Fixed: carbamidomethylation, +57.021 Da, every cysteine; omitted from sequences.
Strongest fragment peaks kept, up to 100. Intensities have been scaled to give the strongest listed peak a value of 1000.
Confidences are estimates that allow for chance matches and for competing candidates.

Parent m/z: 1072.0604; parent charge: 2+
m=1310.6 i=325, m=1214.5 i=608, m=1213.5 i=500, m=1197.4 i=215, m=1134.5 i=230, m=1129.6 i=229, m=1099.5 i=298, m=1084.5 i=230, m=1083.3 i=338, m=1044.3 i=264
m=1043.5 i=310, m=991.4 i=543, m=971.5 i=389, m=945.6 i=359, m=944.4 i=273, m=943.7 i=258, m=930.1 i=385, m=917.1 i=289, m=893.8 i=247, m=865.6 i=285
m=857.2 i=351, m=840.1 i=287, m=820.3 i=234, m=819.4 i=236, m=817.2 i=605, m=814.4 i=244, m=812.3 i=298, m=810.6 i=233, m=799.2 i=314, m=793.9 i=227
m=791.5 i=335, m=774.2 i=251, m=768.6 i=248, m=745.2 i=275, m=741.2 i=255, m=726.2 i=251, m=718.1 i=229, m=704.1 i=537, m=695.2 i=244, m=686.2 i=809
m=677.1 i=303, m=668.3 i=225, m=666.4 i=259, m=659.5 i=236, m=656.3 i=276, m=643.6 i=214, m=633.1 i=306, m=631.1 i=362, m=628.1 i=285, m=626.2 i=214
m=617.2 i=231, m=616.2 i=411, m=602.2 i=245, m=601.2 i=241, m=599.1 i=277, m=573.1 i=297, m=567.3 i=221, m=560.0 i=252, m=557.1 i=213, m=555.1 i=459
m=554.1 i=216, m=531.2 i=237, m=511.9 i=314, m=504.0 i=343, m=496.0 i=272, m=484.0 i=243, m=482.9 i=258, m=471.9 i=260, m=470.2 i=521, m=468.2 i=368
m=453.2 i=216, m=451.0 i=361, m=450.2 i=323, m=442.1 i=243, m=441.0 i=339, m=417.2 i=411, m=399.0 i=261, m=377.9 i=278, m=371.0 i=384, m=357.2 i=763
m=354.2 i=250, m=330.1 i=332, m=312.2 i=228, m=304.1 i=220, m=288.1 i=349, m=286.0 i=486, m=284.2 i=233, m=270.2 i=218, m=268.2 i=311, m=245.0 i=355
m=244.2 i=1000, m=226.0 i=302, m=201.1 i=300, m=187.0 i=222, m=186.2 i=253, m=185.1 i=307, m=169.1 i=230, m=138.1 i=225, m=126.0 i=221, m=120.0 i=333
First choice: SSEAESLIINGIDSAADLLPK (99%)
Modifications: none; Precursor error: +0.3 ppm; Bond coverage: 12 of 20; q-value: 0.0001
Ions assigned: y2 (244.2); b7-H2O (686.2); y3 (357.2); b12 (1214.5); b8 (817.2); b7 (704.1); y4 (470.2); y12 (1213.5); b3-H2O (286.0); b9 (930.1); b5 (504.0); b8-H2O (799.2); y2-H2O (226.0); y11 (1099.5); b6-H2O (573.1); y6 (656.3); y8 (814.4); y5-H2O (567.3); b3 (304.1); y4-NH3 (453.2); b12-NH3 (1197.4)

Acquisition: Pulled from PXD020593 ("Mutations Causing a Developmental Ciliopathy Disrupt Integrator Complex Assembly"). Organisms in this study: Drosophila melanogaster and Homo sapiens. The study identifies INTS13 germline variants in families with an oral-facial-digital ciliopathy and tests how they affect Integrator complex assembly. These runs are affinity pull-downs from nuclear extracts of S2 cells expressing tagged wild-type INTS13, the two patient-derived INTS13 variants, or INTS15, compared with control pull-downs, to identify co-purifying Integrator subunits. Proteins were subjected to digestion with trypsin. Data acquired on Orbitrap Fusion. Fragment masses are of low resolution, good to about 0.5 m/z.